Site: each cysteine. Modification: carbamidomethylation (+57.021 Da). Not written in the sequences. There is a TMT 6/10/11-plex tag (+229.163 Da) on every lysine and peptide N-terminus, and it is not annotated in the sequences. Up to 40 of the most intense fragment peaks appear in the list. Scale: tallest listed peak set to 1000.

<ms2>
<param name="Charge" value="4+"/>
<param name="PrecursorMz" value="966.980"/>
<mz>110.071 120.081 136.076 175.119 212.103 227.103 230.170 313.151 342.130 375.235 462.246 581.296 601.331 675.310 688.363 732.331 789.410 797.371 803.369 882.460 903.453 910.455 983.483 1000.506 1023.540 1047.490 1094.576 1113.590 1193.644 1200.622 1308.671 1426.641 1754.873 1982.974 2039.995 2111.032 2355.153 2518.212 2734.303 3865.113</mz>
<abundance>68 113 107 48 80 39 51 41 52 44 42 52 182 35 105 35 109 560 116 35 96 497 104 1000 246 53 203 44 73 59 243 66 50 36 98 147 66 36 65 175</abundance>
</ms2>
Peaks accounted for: y9 = 1000.506, b5 = 797.371, b6 = 910.455, b7 = 1023.540, b10 = 1308.671, b8 = 1094.576, y5 = 601.331, b18 = 2111.032, imm(F) = 120.081, y7 = 789.410, imm(Y) = 136.076, y6 = 688.363, y9-NH3 = 983.483, b17 = 2039.995, y8 = 903.453, internal PN = 212.103, b9 = 1193.644, imm(H) = 110.071, b20 = 2355.153, b23-H2O = 2734.303, y11 = 1200.622, b3 = 581.296, internal PDE = 342.130, tag ion = 230.170, y15 = 1754.873, y1 = 175.119, y10 = 1113.590, y3 = 375.235, internal PVHGA = 462.246, internal PNT = 313.151, internal EP = 227.103, b16 = 1982.974, b21 = 2518.212, internal PDEPVH = 675.310, a6 = 882.460
Candidate sequences: {"MGYTDILAVDPDEPVHGAPFYFSLPNTSPEISR": "99%"}
Mods: only the fixed ones | Elemental formula: C173[13C]4H263N40[15N]O54S | Calculated monoisotopic mass: 3863.8919 Da | Share of listed intensity explained: 92% | Cleavages seen: 21 of 32 | Protein: Desmocollin-3 (DSC3, Q14574) | Protein positions: 589-621 | Protein's organism: Homo sapiens | Order not fixed by the main ion series: M1-Y3, T4-D5, P11-H16, P19-F20, P29-E30, I31-S32

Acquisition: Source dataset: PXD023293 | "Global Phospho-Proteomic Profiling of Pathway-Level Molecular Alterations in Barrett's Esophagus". Species of origin: Homo sapiens. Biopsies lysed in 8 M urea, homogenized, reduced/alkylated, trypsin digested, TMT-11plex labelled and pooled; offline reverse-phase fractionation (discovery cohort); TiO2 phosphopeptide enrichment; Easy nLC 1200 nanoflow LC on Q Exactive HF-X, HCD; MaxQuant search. The sample: material: esophageal biopsy; multiplexed: Barrett's esophagus, paired adjacent normal and non-Barrett's control biopsies. The proteins had been digested by trypsin. The spectra were recorded on Q Exactive HF-X. Multiply charged fragments may be listed at their singly charged m/z, since the data were charge-deconvoluted.